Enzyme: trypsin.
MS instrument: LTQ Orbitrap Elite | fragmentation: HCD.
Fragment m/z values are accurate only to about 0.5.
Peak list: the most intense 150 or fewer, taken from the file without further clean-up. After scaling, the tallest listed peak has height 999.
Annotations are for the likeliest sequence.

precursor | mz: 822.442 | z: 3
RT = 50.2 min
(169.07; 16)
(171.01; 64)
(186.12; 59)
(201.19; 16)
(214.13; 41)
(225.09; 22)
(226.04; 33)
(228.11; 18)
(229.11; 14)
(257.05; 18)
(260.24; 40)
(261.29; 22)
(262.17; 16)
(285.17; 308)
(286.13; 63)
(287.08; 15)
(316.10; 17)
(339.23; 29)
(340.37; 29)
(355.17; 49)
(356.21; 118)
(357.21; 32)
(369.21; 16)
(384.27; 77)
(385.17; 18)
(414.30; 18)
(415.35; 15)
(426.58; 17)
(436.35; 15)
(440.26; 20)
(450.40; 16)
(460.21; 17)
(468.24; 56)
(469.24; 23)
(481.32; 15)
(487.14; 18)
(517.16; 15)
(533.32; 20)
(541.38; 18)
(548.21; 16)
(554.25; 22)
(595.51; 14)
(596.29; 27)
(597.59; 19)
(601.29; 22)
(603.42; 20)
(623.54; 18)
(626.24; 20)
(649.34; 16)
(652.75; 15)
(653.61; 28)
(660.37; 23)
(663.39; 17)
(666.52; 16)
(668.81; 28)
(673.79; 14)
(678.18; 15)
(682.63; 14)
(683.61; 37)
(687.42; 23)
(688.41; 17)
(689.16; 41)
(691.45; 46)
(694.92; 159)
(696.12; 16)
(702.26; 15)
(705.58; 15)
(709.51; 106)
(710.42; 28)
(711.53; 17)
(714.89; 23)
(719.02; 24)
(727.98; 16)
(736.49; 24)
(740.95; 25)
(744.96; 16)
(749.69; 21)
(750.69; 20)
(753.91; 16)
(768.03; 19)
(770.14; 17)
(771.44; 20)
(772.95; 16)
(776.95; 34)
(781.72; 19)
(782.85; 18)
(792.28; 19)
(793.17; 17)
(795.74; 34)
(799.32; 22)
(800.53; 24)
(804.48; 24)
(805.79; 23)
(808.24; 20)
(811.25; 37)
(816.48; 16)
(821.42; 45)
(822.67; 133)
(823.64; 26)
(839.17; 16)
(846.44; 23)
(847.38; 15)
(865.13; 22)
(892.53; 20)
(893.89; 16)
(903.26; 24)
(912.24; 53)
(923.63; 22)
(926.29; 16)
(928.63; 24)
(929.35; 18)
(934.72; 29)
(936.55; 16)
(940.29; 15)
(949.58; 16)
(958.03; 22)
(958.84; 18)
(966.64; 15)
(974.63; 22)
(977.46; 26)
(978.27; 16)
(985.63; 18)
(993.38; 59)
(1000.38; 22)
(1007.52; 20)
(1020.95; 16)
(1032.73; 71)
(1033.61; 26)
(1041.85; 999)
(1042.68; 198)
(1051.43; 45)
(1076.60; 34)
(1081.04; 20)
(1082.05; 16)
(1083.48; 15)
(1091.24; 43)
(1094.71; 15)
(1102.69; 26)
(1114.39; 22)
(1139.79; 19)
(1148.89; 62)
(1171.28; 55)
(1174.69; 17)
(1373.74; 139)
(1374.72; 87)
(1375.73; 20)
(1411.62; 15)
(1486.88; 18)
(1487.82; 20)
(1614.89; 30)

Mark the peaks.
y2 (260.24), y5 (603.42), y7 (846.44), y9 (1076.60), y12 (1373.74), y12++ (687.42), y14 (1614.89), y19++ (1041.85), y19+++ (694.92), y20++ (1091.24), b2 (171.01), b3 (285.17), b4 (384.27), a4 (356.21), b4 13C (385.17), y7 13C (847.38), y12 13C (1374.72)

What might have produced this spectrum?
GINVPGAEIKLPSLTEQDIDDIK [99%]

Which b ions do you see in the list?
b2, b3 and b4.

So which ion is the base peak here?
The ion observed at m/z 1041.85 is y19++. It represents the last 19 residues (PGAEIKLPSLTEQDIDDIK), charge 2+.

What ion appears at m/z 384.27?
The peak at m/z 384.27 belongs to b4, i.e. the first 4 residues (GINV), charge 1+.